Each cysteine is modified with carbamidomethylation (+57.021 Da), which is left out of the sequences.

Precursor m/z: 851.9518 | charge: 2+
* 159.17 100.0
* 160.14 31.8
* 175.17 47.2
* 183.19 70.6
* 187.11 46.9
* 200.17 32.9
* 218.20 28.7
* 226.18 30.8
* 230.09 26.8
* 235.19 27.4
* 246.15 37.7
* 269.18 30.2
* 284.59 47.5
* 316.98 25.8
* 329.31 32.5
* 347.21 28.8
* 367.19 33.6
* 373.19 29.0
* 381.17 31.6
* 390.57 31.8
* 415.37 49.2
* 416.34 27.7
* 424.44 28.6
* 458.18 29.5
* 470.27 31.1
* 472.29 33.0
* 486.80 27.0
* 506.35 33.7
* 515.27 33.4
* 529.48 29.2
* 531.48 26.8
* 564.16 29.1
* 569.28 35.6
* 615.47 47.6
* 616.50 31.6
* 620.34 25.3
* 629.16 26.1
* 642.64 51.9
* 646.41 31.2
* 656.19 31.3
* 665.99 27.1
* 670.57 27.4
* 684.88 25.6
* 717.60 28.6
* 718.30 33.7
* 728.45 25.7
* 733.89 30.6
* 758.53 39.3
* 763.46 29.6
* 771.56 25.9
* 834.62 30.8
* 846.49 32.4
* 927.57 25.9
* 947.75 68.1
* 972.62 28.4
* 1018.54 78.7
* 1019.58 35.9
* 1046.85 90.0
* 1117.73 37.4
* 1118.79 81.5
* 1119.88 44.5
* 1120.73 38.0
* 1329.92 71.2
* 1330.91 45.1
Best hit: VLQNMAVTALMDLQR
Confidence: 0.99
PTMs: none
Precursor mass error: -0.9 ppm
Share of listed intensity explained: 12%
Backbone bonds with an ion: 6 of 14
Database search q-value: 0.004
Protein's organism: Deinococcus radiodurans
Observed mass: 1701.889 Da
Order not fixed by the main ion series: V1-M5, A9-M11, D12-Q14
Fragment matches: y1 at 175.17, y4 at 531.48, y7 at 846.49, y8 at 947.75, y9 at 1046.85, y10 at 1117.73

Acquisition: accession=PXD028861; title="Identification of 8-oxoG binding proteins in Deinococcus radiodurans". The sample was prepared from Deinococcus radiodurans R1 = ATCC 13939 = DSM 20539. Experimental condition: strain: R1 (ATCC 13939); material: whole-cell lysate; genotype: wild type; treatment: 8-oxoG-modified RNA bait; medium: TGY; time: harvested at OD600 0.8; extract: RNA affinity pull-down eluate. Proteins were cut into peptides with trypsin. Fragmented by HCD. Expect fragment mass errors of up to 0.5 m/z.